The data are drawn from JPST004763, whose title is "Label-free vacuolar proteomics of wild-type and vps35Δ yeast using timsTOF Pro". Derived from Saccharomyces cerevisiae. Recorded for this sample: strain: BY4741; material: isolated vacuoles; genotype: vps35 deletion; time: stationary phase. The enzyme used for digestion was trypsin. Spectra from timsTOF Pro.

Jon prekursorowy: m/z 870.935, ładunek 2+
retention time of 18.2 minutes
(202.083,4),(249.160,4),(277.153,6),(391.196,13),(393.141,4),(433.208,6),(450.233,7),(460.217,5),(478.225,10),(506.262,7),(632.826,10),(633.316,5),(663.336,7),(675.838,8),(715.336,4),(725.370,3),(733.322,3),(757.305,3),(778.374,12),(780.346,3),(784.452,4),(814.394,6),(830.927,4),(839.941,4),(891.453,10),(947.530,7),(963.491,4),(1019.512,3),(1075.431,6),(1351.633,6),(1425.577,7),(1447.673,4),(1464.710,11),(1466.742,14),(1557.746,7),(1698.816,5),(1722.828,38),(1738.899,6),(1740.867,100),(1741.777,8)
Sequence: IYNSPFQLNM[Oxidation]LQEK
Posterior probability: 99%
Could also be: n/a
Modified residues: oxidation on M10
Molecular formula: C78H121N19O24S
Share of listed intensity explained: 54%
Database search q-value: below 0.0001
Neutral mass: 1739.855 Da
Peak identities: 249.160 is a2+ | 277.153 is b2+ | 391.196 is b3+ | 450.233 is a4+ | 460.217 is b4-H2O+ | 478.225 is b4+ | 675.838 is y11++ | 778.374 is y6+ | 814.394 is y13++ | 891.453 is y7+ | 963.491 is b8+ | 1019.512 is y8+ | 1447.673 is y12-NH3+ | 1464.710 is y12+ | 1740.867 is prec+